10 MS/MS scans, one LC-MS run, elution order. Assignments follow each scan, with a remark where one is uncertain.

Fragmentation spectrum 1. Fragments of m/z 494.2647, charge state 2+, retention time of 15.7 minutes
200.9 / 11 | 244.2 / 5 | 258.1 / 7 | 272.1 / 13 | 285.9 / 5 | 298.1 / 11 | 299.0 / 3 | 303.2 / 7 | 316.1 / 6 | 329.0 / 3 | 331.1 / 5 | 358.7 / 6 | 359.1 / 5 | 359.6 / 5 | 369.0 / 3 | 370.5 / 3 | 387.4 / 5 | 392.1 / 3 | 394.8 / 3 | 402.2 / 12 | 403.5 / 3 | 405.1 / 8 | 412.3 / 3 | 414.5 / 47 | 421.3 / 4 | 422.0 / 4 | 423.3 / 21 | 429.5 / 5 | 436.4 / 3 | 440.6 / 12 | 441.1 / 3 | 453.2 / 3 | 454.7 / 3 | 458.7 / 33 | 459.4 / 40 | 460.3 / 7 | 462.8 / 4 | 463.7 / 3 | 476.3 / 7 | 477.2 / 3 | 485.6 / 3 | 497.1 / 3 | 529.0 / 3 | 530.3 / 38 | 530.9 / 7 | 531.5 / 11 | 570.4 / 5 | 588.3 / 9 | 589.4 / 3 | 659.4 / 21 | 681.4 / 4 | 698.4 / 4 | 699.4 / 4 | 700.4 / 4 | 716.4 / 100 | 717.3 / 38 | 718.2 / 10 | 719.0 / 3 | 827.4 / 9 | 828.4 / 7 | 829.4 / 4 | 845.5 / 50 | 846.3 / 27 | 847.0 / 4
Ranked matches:
  AAEGEAGVRK (99%)
Chemical formula: C40H70N14O15 | Monoisotopic mass: 986.5145 Da | Explained intensity: 61% | Bonds covered: 8 of 9 | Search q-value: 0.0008 | Stretches of unproven order: R9-K10
Ions assigned: 303.2 (y2), 402.2 (y3), 459.4 (y4), 530.3 (y5), 659.4 (y6), 716.4 (y7), 845.5 (y8), 423.3 (y8++), 458.7 (y9++), 272.1 (b3), 329.0 (b4), 698.4 (y7-H2O), 699.4 (y7-NH3), 827.4 (y8-H2O), 244.2 (a3), 460.3 (y4 isotope), 717.3 (y7 isotope), 846.3 (y8 isotope)

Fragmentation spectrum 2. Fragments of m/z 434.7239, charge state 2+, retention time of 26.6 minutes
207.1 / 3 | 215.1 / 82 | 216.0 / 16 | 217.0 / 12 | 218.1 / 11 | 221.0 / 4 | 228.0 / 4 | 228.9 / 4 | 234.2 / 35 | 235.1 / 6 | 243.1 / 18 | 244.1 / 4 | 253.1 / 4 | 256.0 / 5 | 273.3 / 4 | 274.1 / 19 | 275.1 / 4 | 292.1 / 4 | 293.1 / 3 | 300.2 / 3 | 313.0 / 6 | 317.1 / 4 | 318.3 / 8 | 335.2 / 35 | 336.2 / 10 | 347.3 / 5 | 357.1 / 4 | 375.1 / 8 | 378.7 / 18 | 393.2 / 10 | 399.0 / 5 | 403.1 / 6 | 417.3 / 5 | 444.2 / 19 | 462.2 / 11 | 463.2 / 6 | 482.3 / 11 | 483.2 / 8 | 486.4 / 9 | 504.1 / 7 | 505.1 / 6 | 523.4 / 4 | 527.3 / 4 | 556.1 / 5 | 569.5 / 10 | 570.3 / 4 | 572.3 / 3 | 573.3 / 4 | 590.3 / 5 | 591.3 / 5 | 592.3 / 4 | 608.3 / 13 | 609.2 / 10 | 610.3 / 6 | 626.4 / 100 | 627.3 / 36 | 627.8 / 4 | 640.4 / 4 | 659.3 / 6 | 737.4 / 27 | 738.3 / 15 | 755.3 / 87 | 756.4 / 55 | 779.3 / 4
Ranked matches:
  IEGSFTSK (99%)
Chemical formula: C38H61N9O14 | Monoisotopic mass: 867.4338 Da | Explained intensity: 58% | Bonds covered: 6 of 7 | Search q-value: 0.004 | Stretches of unproven order: S7-K8
Ions assigned: 234.2 (y2), 335.2 (y3), 482.3 (y4), 626.4 (y6), 755.3 (y7), 243.1 (b2), 300.2 (b3), 608.3 (y6-H2O), 737.4 (y7-H2O), 215.1 (a2), 627.3 (y6 isotope), 756.4 (y7 isotope)

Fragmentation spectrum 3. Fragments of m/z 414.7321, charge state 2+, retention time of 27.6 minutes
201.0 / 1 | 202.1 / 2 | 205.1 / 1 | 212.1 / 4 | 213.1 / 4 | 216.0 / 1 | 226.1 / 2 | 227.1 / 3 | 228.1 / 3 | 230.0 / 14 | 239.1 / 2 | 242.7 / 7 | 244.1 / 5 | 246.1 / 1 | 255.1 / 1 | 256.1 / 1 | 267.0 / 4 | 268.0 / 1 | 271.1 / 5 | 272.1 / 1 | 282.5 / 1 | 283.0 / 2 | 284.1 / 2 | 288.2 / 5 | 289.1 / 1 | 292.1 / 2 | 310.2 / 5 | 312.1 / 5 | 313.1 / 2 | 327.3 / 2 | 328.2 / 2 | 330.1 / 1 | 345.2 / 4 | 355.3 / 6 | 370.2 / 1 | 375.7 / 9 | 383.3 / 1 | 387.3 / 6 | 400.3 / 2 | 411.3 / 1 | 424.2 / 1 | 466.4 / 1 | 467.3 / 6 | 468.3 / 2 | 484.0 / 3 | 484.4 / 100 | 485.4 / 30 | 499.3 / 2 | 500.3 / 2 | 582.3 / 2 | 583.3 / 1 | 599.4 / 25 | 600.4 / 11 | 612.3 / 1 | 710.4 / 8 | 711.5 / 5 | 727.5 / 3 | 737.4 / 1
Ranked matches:
  TQDPVLR (99%)
Chemical formula: C35H61N11O12 | Monoisotopic mass: 827.4501 Da | Explained intensity: 69% | Bonds covered: 5 of 6 | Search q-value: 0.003 | Stretches of unproven order: L6-R7
Ions assigned: 288.2 (y2), 387.3 (y3), 484.4 (y4), 599.4 (y5), 727.5 (y6), 230.0 (b2), 345.2 (b3), 467.3 (y4-NH3), 582.3 (y5-NH3), 710.4 (y6-NH3), 212.1 (b2-H2O), 202.1 (a2), 468.3 (y4-NH3 isotope), 485.4 (y4 isotope), 600.4 (y5 isotope), 711.5 (y6-NH3 isotope)

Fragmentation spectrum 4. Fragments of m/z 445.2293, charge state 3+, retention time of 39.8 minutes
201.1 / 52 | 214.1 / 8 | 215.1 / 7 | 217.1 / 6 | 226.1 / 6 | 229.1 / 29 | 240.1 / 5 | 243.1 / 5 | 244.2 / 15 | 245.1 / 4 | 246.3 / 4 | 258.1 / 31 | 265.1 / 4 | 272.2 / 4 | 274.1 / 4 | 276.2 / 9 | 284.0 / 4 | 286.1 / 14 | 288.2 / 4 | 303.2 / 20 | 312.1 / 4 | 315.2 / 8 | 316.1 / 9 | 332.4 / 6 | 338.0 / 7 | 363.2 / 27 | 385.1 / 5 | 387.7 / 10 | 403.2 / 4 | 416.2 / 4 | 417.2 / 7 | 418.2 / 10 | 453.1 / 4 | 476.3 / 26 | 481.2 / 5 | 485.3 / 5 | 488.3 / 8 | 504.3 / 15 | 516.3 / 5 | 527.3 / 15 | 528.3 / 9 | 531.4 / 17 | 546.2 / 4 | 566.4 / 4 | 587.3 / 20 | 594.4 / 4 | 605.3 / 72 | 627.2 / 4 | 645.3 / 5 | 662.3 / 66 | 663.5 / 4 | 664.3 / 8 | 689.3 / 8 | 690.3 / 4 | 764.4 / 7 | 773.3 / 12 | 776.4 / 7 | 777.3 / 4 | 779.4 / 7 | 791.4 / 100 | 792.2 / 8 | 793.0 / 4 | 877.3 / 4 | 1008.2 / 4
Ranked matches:
  NVIDLDHPDAPK (90%)
Chemical formula: C58H92N16O20 | Monoisotopic mass: 1332.6674 Da | Explained intensity: 11% | Bonds covered: 8 of 11 | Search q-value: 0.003 | Stretches of unproven order: N1-V2, D4-L5, P8-D9
Ions assigned: 244.2 (y2), 315.2 (y3), 527.3 (y5), 664.3 (y6), 779.4 (y7), 504.3 (y9++), 214.1 (b2), 594.4 (b11++), 226.1 (y2-H2O)

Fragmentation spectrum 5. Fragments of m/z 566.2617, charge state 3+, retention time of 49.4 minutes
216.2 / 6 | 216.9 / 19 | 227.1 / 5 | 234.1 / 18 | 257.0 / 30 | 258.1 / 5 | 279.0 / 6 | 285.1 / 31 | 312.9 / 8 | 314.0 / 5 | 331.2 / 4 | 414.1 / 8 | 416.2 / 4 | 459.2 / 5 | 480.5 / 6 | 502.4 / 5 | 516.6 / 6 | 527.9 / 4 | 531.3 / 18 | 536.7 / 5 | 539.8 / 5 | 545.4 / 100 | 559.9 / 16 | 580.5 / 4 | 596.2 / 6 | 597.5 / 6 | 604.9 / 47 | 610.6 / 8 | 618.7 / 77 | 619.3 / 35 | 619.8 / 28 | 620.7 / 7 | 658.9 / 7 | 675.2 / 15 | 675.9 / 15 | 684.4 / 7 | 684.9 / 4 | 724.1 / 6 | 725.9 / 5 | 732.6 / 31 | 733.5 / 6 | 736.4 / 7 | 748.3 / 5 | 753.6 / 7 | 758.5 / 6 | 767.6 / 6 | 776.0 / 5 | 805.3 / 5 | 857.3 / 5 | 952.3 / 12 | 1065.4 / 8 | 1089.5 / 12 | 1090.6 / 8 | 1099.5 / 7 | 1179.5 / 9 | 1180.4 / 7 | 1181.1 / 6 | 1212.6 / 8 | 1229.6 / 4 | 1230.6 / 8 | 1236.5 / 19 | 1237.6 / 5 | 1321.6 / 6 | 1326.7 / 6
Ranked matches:
  HFFADRGEEFINSQ (99%)
Chemical formula: C76H105N21O24 | Monoisotopic mass: 1695.7641 Da | Explained intensity: 50% | Bonds covered: 7 of 13 | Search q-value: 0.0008 | Stretches of unproven order: H1-F2, F3-G7
Ions assigned: 234.1 (y2), 285.1 (b2), 416.2 (b7++), 1089.5 (b9), 545.4 (b9++), 1236.5 (b10), 618.7 (b10++), 675.2 (b11++), 732.6 (b12++), 776.0 (b13++), 216.2 (y2-H2O), 331.2 (y3-NH3), 531.3 (y9-H2O++), 257.0 (a2), 216.9 (b3++ or y2-NH3), 1090.6 (b9 isotope), 1237.6 (b10 isotope)

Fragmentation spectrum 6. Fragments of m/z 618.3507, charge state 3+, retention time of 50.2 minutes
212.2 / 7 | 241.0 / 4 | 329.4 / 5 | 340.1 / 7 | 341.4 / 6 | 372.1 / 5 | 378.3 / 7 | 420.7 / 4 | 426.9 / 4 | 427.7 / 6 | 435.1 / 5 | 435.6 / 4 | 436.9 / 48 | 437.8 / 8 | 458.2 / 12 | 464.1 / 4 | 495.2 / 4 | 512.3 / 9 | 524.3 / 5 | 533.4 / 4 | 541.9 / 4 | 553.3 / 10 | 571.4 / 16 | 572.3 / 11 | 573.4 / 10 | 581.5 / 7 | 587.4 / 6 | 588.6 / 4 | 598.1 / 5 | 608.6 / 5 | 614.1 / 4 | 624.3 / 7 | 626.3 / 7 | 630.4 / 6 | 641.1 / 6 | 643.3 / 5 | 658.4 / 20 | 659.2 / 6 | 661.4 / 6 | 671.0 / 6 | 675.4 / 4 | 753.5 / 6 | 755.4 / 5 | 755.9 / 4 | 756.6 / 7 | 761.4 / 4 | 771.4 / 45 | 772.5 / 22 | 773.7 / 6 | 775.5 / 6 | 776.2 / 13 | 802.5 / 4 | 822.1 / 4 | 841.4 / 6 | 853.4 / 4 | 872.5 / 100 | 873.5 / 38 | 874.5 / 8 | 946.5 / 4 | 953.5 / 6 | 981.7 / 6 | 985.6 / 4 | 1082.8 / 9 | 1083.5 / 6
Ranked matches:
  SLKEEAIPIPNQTAITK (99%)
Chemical formula: C82H141N21O27 | Monoisotopic mass: 1852.0306 Da | Explained intensity: 53% | Bonds covered: 9 of 16 | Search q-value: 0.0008 | Stretches of unproven order: S1-E4, T13-K17
Ions assigned: 533.4 (y5), 661.4 (y6), 775.5 (y7), 872.5 (y8), 436.9 (y8++), 985.6 (y9), 1082.8 (y10), 541.9 (y10++), 458.2 (b4), 587.4 (b5), 658.4 (b6), 771.4 (b7), 659.2 (b6 isotope), 772.5 (b7 isotope), 873.5 (y8 isotope)

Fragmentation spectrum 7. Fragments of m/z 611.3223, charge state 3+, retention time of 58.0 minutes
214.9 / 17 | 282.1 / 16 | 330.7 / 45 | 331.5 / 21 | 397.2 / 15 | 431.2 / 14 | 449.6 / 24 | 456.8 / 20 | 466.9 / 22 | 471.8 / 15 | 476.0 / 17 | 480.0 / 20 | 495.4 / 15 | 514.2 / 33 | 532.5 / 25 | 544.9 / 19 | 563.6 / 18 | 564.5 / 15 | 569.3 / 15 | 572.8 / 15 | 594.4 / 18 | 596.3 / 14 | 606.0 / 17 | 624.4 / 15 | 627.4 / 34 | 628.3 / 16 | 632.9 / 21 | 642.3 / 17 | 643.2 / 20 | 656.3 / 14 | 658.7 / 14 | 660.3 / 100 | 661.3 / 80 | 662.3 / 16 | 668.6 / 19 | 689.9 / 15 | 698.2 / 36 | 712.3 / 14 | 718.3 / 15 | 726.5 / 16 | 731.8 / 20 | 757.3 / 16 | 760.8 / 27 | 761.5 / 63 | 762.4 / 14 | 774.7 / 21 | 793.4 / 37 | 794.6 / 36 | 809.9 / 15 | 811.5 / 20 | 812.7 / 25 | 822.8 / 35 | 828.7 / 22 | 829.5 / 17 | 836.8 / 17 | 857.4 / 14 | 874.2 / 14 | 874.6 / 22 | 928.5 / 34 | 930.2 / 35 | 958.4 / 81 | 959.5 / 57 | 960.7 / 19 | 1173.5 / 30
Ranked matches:
  EIRDLPSFLTPSNTNK (99%)
Chemical formula: C80H130N22O27 | Monoisotopic mass: 1830.9476 Da | Explained intensity: 37% | Bonds covered: 7 of 15 | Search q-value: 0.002 | Stretches of unproven order: E1-D4, P6-S7, S12-K16
Ions assigned: 282.1 (y5++), 660.3 (y6), 330.7 (y6++), 761.5 (y7), 874.6 (y8), 514.2 (b4), 627.4 (b5), 811.5 (b7), 958.4 (b8), 480.0 (b8++), 642.3 (y6-H2O), 643.2 (y6-NH3), 793.4 (b7-H2O), 628.3 (b5 isotope), 762.4 (y7 isotope), 959.5 (b8 isotope)

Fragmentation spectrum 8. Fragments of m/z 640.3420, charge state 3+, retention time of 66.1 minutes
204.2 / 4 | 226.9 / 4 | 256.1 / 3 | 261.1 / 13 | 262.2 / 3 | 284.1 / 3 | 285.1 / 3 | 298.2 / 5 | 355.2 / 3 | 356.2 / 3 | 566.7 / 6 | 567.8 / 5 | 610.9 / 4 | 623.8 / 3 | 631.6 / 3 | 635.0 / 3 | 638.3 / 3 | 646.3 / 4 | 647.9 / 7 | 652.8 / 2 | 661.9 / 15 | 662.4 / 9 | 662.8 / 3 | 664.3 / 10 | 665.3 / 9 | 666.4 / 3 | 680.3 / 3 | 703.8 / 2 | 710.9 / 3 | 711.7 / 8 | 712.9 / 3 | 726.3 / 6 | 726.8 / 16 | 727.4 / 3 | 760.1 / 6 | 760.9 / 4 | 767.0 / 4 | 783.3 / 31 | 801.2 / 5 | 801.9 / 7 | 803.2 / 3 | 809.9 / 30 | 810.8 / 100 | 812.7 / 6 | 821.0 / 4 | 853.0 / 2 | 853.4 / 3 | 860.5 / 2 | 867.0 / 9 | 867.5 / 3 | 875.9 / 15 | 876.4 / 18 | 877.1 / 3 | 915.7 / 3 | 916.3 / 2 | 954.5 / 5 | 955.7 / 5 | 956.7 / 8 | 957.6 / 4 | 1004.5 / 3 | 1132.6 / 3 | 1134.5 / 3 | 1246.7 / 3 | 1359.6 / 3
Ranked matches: no confident match

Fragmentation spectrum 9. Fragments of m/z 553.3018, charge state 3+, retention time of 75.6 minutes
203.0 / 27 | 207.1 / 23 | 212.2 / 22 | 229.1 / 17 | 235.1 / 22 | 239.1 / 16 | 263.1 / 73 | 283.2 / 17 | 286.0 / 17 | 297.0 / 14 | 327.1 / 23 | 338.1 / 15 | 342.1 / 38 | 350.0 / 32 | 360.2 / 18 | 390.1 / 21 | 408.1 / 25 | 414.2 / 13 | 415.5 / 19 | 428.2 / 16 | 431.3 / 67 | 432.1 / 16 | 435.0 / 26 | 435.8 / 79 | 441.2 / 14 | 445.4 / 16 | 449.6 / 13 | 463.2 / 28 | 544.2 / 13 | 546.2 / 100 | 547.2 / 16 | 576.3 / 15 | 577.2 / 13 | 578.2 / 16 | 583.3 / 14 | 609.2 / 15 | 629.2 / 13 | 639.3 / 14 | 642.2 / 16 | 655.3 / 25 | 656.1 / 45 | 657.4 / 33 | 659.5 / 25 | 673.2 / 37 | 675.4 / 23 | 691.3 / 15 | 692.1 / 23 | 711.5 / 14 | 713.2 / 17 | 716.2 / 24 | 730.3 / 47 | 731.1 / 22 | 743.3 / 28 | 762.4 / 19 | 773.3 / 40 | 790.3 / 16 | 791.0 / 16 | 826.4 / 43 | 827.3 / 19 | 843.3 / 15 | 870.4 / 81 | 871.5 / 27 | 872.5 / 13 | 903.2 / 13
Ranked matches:
  SFDLIVLPGGLN[+0.9840]GAQR (95%)
Chemical formula: C74H120N20O23 | Monoisotopic mass: 1656.8835 Da | Explained intensity: 37% | Bonds covered: 10 of 15 | Stretches of unproven order: S1-F2, G10-L11, G13-R16
Ions assigned: 431.3 (y4), 546.2 (y5), 716.2 (y7), 773.3 (y8), 870.4 (y9), 435.8 (y9++), 235.1 (b2), 350.0 (b3), 463.2 (b4), 576.3 (b5), 675.4 (b6), 414.2 (y4-NH3), 207.1 (a2), 432.1 (y4 isotope), 547.2 (y5 isotope), 871.5 (y9 isotope)

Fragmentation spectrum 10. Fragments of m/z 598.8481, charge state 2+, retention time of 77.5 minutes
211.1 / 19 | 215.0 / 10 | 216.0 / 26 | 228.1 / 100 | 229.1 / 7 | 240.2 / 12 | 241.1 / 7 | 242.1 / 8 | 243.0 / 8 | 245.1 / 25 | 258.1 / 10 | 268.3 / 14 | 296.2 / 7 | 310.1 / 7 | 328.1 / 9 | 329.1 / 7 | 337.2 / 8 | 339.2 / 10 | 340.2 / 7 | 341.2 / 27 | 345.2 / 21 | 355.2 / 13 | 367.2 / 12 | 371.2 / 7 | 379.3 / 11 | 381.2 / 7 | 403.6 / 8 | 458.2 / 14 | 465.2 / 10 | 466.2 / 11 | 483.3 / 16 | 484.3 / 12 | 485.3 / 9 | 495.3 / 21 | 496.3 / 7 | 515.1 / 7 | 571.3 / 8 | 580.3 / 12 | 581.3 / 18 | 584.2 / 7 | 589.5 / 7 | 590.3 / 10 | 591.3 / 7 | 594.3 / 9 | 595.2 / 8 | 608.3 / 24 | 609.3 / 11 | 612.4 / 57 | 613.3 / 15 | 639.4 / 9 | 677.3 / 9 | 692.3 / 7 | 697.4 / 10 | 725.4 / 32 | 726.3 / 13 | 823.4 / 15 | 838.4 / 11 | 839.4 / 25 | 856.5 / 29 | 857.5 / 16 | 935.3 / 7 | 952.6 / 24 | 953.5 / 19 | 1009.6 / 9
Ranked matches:
  VQLPGLSQELL (99%)
Chemical formula: C54H93N13O17 | Monoisotopic mass: 1195.6812 Da | Explained intensity: 39% | Bonds covered: 6 of 10 | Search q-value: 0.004 | Stretches of unproven order: V1-Q2, P4-G5, S7-Q8
Ions assigned: 245.1 (y2), 856.5 (y8), 228.1 (b2), 341.2 (b3), 495.3 (b5), 608.3 (b6), 823.4 (b8), 952.6 (b9), 571.3 (y5-H2O), 838.4 (y8-H2O), 839.4 (y8-NH3), 211.1 (b2-NH3), 677.3 (b7-H2O), 496.3 (b5 isotope), 609.3 (b6 isotope), 857.5 (y8 isotope)

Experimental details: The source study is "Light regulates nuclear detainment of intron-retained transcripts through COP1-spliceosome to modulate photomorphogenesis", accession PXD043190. This sample is of Arabidopsis thaliana origin. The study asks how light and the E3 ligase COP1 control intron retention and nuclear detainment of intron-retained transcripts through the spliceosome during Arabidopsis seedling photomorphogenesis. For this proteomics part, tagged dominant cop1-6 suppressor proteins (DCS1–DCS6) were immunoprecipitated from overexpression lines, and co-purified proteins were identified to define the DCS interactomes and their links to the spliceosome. Sample details: genotype: DCS5 overexpression (YFP tag); treatment: immunoprecipitation bait DCS5 (YFP tag). Protein digestion was performed with trypsin. Mass spectrometer Orbitrap Fusion, fragmentation HCD. Fragment masses are of low resolution, good to about 0.5 m/z.